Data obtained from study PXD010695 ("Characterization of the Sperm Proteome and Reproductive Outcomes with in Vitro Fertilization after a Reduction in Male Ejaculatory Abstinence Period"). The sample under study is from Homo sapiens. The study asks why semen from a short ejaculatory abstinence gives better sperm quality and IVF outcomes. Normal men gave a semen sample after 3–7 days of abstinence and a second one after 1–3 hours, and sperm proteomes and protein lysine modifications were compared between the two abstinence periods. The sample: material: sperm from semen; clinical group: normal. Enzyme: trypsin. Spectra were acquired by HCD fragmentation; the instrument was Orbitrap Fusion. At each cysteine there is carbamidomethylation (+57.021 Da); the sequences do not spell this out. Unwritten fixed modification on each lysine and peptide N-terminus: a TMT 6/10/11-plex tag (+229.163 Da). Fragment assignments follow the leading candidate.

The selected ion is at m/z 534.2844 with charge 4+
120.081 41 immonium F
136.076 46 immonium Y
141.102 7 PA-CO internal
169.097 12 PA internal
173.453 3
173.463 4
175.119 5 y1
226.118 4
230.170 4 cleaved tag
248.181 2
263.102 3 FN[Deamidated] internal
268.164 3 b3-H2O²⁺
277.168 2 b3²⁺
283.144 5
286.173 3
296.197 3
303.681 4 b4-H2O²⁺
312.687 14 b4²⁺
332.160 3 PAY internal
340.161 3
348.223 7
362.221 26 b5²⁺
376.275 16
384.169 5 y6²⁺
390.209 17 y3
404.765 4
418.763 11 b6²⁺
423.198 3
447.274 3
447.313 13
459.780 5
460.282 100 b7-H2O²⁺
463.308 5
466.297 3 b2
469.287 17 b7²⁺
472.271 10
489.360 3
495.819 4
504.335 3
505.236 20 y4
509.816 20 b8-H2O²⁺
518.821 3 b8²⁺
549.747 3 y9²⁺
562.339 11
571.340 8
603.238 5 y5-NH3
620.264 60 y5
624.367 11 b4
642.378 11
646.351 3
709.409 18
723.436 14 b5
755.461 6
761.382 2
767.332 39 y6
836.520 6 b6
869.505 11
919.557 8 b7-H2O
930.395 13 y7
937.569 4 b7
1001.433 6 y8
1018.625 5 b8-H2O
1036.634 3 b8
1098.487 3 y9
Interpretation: VHSAVITVPAYFN[Deamidated]DSQR (confident, 99%)
PTMs: deamidation on N13 | Calculated monoisotopic mass: 2133.1058 Da | Intensity explained: 76% | Protein match: Heat shock-related 70 kDa protein 2 (HSPA2, P54652) | Precursor neutral mass: 2133.108 Da | Residues the ladder does not order: V1-H2, S15-Q16